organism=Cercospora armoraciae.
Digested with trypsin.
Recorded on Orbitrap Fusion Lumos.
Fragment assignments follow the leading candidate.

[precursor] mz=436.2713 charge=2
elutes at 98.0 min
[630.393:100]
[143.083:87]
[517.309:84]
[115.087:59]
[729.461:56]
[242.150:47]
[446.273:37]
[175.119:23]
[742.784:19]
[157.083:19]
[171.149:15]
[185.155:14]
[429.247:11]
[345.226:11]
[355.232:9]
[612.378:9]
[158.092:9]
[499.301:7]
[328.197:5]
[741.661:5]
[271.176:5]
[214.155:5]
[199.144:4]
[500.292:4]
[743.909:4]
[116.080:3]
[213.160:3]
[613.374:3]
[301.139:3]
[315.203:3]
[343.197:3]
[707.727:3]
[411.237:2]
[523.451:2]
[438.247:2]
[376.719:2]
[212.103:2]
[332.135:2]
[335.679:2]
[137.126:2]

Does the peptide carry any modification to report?
Yes - carbamylation on the N-terminus.

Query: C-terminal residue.
R = arginine.

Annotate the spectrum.
175.12 y1 +R, 345.23 y3 +GL, 446.27 y4 +T, 517.31 y5 +A, 630.39 y6 +L, 729.46 y7 +V, 143.08 b1 +[Carbamyl]-V, 242.15 b2 +V, 355.23 b3 +L, 158.09 y1-NH3, 271.18 y2-NH3, 328.20 y3-NH3, 429.25 y4-NH3, 499.30 y5-H2O, 612.38 y6-H2O, 613.37 y6-NH3, 115.09 a1, 214.16 a2, 213.16 int. VL, 343.20 int. LATG

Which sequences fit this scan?
[Carbamyl]-VVLATGLR
Probability: 85%
Other contenders: nothing close

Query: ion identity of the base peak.
m/z 630.393 is y6: the last 6 residues (LATGLR), charge 1+.